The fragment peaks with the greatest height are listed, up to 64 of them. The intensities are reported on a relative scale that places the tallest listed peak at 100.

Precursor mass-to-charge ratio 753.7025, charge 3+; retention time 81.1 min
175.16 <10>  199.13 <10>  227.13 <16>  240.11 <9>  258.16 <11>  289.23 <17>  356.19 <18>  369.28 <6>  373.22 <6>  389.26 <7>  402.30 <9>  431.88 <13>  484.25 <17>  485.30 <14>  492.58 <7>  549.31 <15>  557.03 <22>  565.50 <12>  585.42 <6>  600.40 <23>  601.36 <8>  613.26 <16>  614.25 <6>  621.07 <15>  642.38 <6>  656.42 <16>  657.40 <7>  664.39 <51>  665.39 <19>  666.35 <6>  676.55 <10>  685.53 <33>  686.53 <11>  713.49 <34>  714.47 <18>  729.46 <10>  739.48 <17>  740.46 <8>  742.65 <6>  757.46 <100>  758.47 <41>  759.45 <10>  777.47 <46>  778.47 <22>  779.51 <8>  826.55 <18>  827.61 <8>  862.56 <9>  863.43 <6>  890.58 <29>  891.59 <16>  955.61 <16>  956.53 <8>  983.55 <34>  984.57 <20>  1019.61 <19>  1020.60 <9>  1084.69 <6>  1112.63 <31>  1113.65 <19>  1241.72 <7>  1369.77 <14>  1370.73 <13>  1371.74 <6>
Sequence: DGLRDVTPEEQELLDM(+15.99)INR
Reliability: 99%
Chemical formula: C93H155N27O36S
Theoretical neutral mass: 2258.0849 Da
Mass error: +0.4 ppm
Intensity explained: 68%
Backbone bonds with an ion: 12 of 18
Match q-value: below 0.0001
From protein: Uncharacterized protein (TGME49_227000, S8F125)
Species: Toxoplasma gondii
Measured neutral mass: 2258.086 Da
Order taken from the database: D1-V6, P8-E9
Ions assigned:
m/z 175.16: y(1) +R
m/z 289.23: y(2) +N
m/z 402.30: y(3) +I
m/z 549.31: y(4) +M(+15.99)
m/z 664.39: y(5) +D
m/z 777.47: y(6) +L
m/z 389.26: y(6)^2
m/z 890.58: y(7) +L
m/z 1019.61: y(8) +E
m/z 656.42: b(6)
m/z 757.46: b(7) +T
m/z 983.55: b(9) +PE
m/z 492.58: b(9)^2
m/z 1112.63: b(10) +E
m/z 557.03: b(10)^2
m/z 621.07: b(11)^2 +Q
m/z 1369.77: b(12) +E
m/z 685.53: b(12)^2
m/z 565.50: y(9)-H2O^2
m/z 739.48: b(7)-H2O
m/z 676.55: b(12)-H2O^2
m/z 258.16: a(3)
m/z 729.46: a(7)
m/z 826.55: a(8)
m/z 657.40: b(6)+i
m/z 665.39: y(5)+i
m/z 758.47: b(7)+i
m/z 778.47: y(6)+i
m/z 891.59: y(7)+i
m/z 984.57: b(9)+i
m/z 1020.60: y(8)+i
m/z 1113.65: b(10)+i
m/z 1370.73: b(12)+i

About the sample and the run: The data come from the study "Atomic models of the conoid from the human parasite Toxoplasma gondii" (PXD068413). Material from Toxoplasma gondii was analysed. Proteins were cut into peptides with trypsin. Instrument of acquisition: Orbitrap Eclipse. Expect fragment mass errors of up to 0.5 m/z.